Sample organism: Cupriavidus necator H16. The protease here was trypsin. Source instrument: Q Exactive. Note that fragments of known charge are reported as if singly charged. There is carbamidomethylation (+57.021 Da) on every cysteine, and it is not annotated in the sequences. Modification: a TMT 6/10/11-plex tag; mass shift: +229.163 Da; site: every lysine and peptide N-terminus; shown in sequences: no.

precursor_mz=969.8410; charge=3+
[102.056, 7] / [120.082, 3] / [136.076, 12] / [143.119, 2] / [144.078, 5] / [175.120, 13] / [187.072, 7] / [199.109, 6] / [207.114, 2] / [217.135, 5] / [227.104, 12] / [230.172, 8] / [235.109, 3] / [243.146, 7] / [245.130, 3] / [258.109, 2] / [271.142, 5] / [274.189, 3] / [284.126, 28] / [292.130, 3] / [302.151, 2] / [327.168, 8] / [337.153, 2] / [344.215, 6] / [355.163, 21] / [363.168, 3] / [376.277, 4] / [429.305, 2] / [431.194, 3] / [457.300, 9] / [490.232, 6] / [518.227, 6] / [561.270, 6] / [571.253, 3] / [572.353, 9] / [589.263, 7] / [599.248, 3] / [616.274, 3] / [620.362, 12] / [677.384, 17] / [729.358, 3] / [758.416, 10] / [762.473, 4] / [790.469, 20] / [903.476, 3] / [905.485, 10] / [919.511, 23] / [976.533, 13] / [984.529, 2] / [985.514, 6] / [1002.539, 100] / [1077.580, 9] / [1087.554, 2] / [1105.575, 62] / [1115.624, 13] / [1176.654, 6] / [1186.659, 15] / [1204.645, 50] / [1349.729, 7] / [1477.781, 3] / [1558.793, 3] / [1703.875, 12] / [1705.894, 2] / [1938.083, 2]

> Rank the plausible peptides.
NLYGLEGEVPEGAYAIPFGEANIVR (confidence 99%)

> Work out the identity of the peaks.
102.056 = E immonium, 120.082 = F immonium, 136.076 = Y immonium, 175.120 = y1, 187.072 = int EG, 199.109 = int PE-CO, 207.114 = int AY-CO, 217.135 = int PF-CO, 227.104 = int PE, 230.172 = whole tag, 235.109 = int AY, 245.130 = int PF, 258.109 = int EGA, 274.189 = y2, 284.126 = int PEG, 292.130 = int GAY, 302.151 = int PFG, 344.215 = b1, 355.163 = int PEGA, 363.168 = int GAYA, 429.305 = a2, 431.194 = int PFGE, 457.300 = b2, 518.227 = int PEGAY, 572.353 = y5, 589.263 = int PEGAYA, 616.274 = int PFGEAN, 620.362 = b3, 677.384 = b4, 758.416 = y7, 762.473 = a5, 790.469 = b5, 905.485 = y8, 919.511 = b6, 976.533 = b7, 984.529 = y9-H2O, 985.514 = y9-NH3, 1002.539 = y9, 1077.580 = a8, 1105.575 = b8, 1115.624 = y10, 1176.654 = a9, 1186.659 = y11, 1204.645 = b9, 1349.729 = y12, 1477.781 = y14, 1558.793 = b13, 1703.875 = y16

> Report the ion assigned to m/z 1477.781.
m/z 1477.781, ion y14, the last 14 residues (GAYAIPFGEANIVR), charge 1+.